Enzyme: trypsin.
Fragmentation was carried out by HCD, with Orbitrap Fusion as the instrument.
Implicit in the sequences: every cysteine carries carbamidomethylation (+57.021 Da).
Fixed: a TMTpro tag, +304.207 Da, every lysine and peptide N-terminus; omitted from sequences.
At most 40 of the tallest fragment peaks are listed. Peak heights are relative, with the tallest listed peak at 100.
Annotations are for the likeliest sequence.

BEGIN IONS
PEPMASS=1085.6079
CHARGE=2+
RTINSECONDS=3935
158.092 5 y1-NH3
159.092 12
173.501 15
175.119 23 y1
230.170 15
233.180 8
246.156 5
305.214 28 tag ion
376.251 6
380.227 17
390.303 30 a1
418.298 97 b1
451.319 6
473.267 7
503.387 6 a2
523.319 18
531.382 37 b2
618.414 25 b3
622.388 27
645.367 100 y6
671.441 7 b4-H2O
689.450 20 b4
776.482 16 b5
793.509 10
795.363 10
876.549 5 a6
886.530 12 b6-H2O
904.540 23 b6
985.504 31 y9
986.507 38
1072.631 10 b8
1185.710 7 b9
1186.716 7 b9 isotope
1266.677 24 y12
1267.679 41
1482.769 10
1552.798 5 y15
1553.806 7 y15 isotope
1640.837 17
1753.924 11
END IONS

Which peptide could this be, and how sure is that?
LISASQPALPQDGAQTLR
Match probability: 99%
Close rivals: none found